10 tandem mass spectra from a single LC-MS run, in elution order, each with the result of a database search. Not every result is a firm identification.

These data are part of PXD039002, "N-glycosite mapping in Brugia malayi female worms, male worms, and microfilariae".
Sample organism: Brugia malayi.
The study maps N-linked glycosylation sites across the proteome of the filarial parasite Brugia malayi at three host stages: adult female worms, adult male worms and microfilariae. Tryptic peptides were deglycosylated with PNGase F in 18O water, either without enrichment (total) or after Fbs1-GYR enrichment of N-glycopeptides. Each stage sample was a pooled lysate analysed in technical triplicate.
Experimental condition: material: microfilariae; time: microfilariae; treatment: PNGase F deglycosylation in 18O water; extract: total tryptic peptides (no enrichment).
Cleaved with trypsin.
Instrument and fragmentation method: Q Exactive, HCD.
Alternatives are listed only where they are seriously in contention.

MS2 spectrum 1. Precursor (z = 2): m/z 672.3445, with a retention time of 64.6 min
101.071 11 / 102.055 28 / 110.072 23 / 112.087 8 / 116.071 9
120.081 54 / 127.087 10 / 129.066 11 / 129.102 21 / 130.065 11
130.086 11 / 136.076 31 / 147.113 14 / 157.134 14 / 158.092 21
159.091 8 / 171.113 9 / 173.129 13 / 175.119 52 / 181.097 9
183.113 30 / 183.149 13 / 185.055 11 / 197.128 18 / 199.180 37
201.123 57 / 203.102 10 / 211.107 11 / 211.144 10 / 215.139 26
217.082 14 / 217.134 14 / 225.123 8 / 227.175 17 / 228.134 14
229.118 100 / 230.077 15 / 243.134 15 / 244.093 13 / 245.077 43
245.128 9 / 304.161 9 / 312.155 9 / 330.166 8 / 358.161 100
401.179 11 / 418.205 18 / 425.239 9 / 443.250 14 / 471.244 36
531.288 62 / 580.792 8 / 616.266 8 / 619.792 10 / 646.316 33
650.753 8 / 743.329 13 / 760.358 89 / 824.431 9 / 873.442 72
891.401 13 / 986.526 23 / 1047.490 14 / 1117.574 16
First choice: IDEIINN(+0.98)LNER, confident
Fragment ions: b(3) 358.161; b(2) 229.118; y(6) 760.358; y(7) 873.442; y(4) 531.288; a(2) 201.123; y(1) 175.119; int. DE 245.077; int. II-CO 199.180; b(4) 471.244; y(5) 646.316; imm E 102.055; int. EI-CO 215.139; y(8) 986.526; y(1)-NH3 158.092; y(3) 418.205; int. II 227.175; int. NN(+0.98) 230.077; int. EI 243.134; int. IN 228.134; a(4) 443.250; int. DE-CO 217.082; int. NE 244.093; y(6)-NH3 743.329; b(2)-H2O 211.107; y(3)-NH3 401.179; y(2) 304.161; int. EI-H2O 225.123; a(3) 330.166; imm R-NH3 112.087

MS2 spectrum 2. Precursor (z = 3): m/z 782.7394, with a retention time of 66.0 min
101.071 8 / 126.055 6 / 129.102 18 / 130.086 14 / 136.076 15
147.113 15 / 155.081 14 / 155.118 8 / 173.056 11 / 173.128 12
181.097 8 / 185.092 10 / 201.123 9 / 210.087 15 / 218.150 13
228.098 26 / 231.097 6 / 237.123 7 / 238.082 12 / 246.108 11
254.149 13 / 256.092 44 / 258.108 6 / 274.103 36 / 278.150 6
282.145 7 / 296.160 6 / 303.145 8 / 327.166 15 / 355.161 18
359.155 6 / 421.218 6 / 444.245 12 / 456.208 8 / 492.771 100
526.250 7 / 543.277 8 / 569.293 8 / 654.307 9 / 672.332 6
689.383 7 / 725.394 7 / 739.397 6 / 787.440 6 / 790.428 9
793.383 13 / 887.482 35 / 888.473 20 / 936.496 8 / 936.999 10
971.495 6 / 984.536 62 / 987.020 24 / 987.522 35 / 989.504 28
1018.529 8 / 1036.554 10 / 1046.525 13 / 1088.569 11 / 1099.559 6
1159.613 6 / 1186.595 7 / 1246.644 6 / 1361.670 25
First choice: DGTVTYRPGVISDPPTTEQLAK as its M+1 isotope, fairly confident
Fragment ions: y(9) 2+ 492.771; y(9) 984.536; b(3)-H2O 256.092; b(3) 274.103; y(8) 887.482; y(18) 2+ isotope 987.522; b(13) 1361.670; y(18) 2+ 987.020; y(1)-H2O 129.102; b(4)-H2O 355.161; imm Y 136.076; y(1) 147.113; int. PG 155.081; y(1)-NH3 130.086; b(10) 1046.525; y(2) 218.150; int. PGV 254.149; b(7) 793.383; y(8) 2+ 444.245; a(3) 246.108; b(2) 173.056; y(19) 2+ 1036.554; y(17) 2+ isotope 936.999; int. PPTTEQ 654.307; y(2)-NH3 201.123; y(7) 790.428; int. PGVISD 569.293; imm Q 101.071; y(17) 2+ 936.496; b(5)-H2O 456.208; a(10) 1018.529; y(11) 1186.595; y(6) 689.383; int. PPTTE 526.250; int. TYR 421.218; int. PPT-H2O 278.150; b(12) 1246.644; int. TE 231.097; int. PPT 296.160; int. TEQ 359.155; b(11) 1159.613; y(10) 1099.559; b(13)-H2O 2+ 672.332; int. EQ 258.108

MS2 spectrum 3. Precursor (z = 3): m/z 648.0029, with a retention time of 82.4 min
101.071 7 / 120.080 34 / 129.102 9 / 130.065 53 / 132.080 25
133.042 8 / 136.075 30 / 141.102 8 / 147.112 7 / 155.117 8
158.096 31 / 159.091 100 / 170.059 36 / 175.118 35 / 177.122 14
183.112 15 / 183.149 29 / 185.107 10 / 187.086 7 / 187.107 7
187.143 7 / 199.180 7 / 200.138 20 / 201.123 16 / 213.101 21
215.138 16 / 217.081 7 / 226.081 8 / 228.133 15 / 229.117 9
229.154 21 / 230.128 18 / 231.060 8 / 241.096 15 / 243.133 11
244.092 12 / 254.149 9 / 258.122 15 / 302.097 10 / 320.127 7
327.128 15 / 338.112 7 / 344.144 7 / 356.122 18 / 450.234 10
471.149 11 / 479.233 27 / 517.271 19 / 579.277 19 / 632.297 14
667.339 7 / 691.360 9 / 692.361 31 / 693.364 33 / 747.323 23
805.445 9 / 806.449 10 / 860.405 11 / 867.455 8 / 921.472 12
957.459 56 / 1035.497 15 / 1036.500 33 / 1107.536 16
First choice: NLNETIVTVPIDDENVR as its M+1 isotope, fairly confident
Fragment ions: y(8) 957.459; y(1) 175.118; y(8) 2+ 479.233; y(6) 747.323; a(2) 200.138; y(4) 517.271; b(2) 228.133; y(5) 632.297; y(7) 860.405; b(8)-H2O 867.455; int. IDD 344.144; b(6)-H2O 667.339

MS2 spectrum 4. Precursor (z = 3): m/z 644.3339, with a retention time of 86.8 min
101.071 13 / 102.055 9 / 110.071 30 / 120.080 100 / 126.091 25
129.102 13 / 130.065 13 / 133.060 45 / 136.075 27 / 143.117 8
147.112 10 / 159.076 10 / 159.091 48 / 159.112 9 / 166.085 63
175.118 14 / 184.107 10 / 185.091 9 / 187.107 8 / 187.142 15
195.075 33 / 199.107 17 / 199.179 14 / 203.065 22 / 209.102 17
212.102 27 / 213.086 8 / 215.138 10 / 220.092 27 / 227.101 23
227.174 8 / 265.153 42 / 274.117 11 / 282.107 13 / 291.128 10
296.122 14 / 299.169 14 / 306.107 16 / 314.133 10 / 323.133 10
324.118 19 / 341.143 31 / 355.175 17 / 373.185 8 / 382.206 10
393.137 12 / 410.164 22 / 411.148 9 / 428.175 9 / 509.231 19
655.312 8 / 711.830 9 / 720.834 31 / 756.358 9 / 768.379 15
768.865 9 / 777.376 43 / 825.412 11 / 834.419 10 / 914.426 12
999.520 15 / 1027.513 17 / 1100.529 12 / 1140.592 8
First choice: NPESVSATGTRPENLIVF, fairly confident
Fragment ions: imm F 120.080; y(1) 166.085; b(15) 2+ 777.376; y(2) 265.153; b(2)-NH3 195.075; b(3) 341.143; b(14) 2+ 720.834; b(2) 212.102; int. PE 227.101; b(4)-H2O 410.164; b(5)-H2O 509.231; b(3)-NH3 324.118; int. PE-CO 199.107; b(15)-H2O 2+ 768.379; int. LI-CO 199.179; int. PES-H2O 296.122; b(11) 1100.529; b(16)-NH3 2+ 825.412; a(2) 184.107; int. PES 314.133; int. SA 159.076; b(3)-H2O 323.133; imm E 102.055; b(4) 428.175; b(4)-NH3 411.148; int. SV-CO 159.112; b(14)-H2O 2+ 711.830; b(15)-NH3 2+ 768.865; int. SV 187.107; int. LI 227.174

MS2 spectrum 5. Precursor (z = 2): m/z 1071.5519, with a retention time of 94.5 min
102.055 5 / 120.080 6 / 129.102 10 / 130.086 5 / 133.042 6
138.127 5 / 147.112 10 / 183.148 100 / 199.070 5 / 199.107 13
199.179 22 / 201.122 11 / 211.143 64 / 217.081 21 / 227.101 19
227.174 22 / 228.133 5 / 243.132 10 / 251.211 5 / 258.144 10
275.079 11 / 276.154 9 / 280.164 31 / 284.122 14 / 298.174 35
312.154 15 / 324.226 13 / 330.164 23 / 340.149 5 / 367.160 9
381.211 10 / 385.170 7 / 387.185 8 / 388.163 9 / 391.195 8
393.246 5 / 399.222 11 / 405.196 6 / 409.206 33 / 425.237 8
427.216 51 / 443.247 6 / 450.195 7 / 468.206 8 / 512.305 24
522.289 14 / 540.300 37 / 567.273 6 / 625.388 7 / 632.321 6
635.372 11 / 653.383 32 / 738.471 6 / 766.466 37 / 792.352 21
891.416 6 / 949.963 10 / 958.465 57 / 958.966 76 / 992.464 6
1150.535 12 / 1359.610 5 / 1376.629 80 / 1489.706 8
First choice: ILPLSELPEGTTVC(+57.02)NLEEK, confident
Fragment ions: y(12) 1376.629; y(17) 2+ isotope 958.966; y(17) 2+ 958.465; int. PLSE 427.216; int. PLSEL 540.300; b(7) 766.466; int. PLS 298.174; b(6) 653.383; int. PLS-H2O 280.164; int. LSE 330.164; a(2) 199.179; b(2) 227.174; y(6) 792.352; int. LSE-H2O 312.154; int. PEG 284.122; b(3) 324.226; y(10) 1150.535; b(6)-H2O 635.372; y(2)-H2O 258.144; y(1) 147.112; y(1)-H2O 129.102; int. C(+57.02)NL 388.163; y(2) 276.154; y(13) 1489.706; y(3)-H2O 387.185; a(6) 625.388; int. PEGT 385.170; y(7) 891.416; imm C(cam) 133.042; y(5) 632.321; y(3) 405.196; y(8) 992.464; a(7) 738.471; int. LSEL 443.247; y(1)-NH3 130.086; y(12)-NH3 1359.610; imm E 102.055

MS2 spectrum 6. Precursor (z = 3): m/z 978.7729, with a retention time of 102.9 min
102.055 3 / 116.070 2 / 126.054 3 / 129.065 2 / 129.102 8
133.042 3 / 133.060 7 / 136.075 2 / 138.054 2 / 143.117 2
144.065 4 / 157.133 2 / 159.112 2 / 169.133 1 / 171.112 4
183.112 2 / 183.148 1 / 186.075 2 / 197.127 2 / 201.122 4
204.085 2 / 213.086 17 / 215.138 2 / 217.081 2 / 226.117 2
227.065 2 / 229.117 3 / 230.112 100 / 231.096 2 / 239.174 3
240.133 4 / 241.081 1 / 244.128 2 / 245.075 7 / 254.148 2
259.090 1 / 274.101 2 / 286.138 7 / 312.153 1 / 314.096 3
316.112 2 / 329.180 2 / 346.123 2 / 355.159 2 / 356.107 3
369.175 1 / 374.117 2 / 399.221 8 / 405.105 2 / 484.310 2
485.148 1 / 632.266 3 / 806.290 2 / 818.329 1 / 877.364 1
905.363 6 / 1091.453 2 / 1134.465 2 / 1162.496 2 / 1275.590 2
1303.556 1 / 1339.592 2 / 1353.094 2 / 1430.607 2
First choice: LGLDITEDEEDEAIASVSGEKDEC(+57.02)VPN, fairly confident
Fragment ions: y(2) 230.112; y(2)-NH3 213.086; b(4) 399.221; y(1) 133.060; int. ED 245.075; int. GLD 286.138; int. LD-CO 201.122; b(2) 171.112; int. EDE-H2O 356.107; int. LD 229.117; imm E 102.055; imm C(cam) 133.042; b(25) 2+ 1353.094; a(2) 143.117; int. ED-H2O 227.065; int. VP 197.127; y(3) 329.180; int. ED-CO 217.081; int. DEA 316.112; int. EDE 374.117; y(10) 1134.465; int. DEC(+57.02) 405.105; int. KD 244.128; int. TE 231.096; b(13) 1430.607; int. IT 215.138; int. SGE 274.101; int. TED 346.123; b(24) 2+ 1303.556; y(3)-NH3 312.153; int. EE 259.090; int. VP-CO 169.133; int. EE-H2O 241.081

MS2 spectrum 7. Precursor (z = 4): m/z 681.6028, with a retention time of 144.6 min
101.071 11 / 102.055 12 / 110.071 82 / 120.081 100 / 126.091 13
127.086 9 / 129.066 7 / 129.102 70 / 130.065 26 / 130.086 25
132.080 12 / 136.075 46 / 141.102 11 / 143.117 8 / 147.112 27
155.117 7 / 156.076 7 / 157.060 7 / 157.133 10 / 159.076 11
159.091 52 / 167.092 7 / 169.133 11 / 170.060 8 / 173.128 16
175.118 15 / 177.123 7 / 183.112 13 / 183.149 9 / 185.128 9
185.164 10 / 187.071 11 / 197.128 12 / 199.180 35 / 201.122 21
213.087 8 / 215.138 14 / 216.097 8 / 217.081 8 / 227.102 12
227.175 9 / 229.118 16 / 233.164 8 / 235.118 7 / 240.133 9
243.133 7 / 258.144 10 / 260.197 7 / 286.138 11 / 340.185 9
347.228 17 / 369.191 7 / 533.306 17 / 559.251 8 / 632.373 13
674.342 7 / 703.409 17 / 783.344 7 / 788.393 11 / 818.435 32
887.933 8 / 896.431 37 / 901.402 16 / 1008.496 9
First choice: LLKEEEEHPELLDTDIDAVWSLK as its M+1 isotope, confident
Fragment ions: imm H 110.071; y(1)-H2O 129.102; imm W 159.091; b(15) 2+ 896.431; a(2) 199.180; y(7) 818.435; y(1) 147.112; y(1)-NH3 130.086; y(6) 703.409; y(4) 533.306; y(3) 347.228; y(5) 632.373; imm E 102.055; b(13) 2+ 788.393; int. DAV 286.138; b(3)-H2O 2+ 169.133; int. PEL 340.185; b(8) 1008.496; b(2) 227.175; b(9) 3+ 369.191; y(2) 260.197; b(11) 2+ 674.342

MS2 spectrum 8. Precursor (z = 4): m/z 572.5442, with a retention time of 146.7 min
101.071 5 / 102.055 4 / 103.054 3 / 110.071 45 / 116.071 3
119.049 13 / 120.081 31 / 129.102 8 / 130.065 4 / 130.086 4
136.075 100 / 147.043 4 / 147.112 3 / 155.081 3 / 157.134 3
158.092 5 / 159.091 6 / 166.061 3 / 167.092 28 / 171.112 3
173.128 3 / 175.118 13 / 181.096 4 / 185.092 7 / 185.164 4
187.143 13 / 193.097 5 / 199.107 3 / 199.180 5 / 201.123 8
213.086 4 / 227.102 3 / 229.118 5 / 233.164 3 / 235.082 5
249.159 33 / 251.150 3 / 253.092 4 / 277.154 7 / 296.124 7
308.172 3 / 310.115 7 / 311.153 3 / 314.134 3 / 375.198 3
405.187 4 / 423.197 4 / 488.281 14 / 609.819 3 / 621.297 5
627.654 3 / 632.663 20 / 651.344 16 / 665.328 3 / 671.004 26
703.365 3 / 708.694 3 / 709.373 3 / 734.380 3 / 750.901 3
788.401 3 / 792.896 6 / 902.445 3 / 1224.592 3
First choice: YIDPTLH(+57.02)DLLFNHYLAER, leaning
Fragment ions: imm Y 136.075; imm H 110.071; a(2) 249.159; imm F 120.081; y(16) 3+ 671.004; y(15) 3+ 632.663; y(5) 651.344; y(4) 488.281; y(1) 175.118; int. ID-CO 201.123; int. H(+57.02)D 310.115; int. DPT-H2O 296.124; int. DP-CO 185.092; b(2) 277.154; y(12) 2+ 792.896; int. ID 229.118; int. PTLH(+57.02)D 621.297; y(1)-NH3 158.092; int. LH(+57.02)D 423.197; int. DP 213.086; imm E 102.055; int. PT-H2O 181.096; y(6) 788.401; int. LH(+57.02) 308.172; int. PT-CO 171.112; int. PTLH(+57.02)DL 734.380; int. DPT 314.134; y(17) 3+ 708.694; y(7) 902.445; y(3) 375.198; int. PT 199.107; b(6) 703.365

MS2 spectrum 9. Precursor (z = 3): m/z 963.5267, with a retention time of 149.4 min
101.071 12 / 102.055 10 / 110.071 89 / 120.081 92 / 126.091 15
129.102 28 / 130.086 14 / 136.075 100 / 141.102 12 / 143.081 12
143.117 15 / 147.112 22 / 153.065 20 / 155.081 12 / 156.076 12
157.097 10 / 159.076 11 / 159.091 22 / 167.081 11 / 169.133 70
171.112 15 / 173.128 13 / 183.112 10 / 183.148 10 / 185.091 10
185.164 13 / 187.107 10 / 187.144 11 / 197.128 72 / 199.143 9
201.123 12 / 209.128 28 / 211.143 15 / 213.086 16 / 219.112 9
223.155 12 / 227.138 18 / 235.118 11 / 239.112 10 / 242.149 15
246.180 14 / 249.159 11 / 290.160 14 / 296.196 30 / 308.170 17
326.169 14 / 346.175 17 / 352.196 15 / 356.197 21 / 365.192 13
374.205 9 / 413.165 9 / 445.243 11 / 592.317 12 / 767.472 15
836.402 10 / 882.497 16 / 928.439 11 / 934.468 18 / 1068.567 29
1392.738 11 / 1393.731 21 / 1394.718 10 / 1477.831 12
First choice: GLHGINQDVYLSLPVVLGEN(+0.98)GITHIVK as its M+2 isotope, leaning
Fragment ions: imm Y 136.075; imm H 110.071; int. PVV 296.196; y(10) 1068.567; y(1)-H2O 129.102; y(1) 147.112; b(9) 934.468; b(3) 308.170; y(8) 882.497; b(2) 171.112; a(2) 143.117; y(7) 767.472; int. ITH 352.196; y(2) 246.180; y(1)-NH3 130.086; b(3)-H2O 290.160; b(4) 365.192; imm Q 101.071; b(6) 592.317; imm E 102.055

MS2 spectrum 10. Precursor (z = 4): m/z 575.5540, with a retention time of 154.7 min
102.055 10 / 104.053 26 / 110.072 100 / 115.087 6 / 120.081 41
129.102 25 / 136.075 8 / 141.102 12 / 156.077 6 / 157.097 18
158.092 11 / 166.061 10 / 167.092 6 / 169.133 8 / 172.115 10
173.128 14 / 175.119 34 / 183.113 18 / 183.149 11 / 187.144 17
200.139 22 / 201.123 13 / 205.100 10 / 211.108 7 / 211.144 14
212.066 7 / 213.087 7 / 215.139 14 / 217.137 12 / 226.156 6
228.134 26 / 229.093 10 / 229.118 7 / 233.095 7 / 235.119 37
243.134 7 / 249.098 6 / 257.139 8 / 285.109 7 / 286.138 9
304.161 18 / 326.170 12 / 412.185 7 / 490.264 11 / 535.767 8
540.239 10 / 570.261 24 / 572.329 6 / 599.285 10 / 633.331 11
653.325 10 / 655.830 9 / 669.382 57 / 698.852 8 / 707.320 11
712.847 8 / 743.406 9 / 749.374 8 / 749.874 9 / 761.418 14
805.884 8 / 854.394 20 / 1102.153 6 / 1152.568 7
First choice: KVFDIGTLNLETIFHHEER as its M+1 isotope, confident
Fragment ions: imm H 110.072; imm F 120.081; y(1) 175.119; y(4) 570.261; y(6) 854.394; y(2) 304.161; b(2)-NH3 211.144; b(7) 761.418; y(5) 707.320; y(1)-NH3 158.092; b(4) 490.264; y(9) 2+ 599.285; imm E 102.055; y(10) 2+ 655.830; b(7)-H2O 743.406; int. DIG 286.138; y(11) 2+ 712.847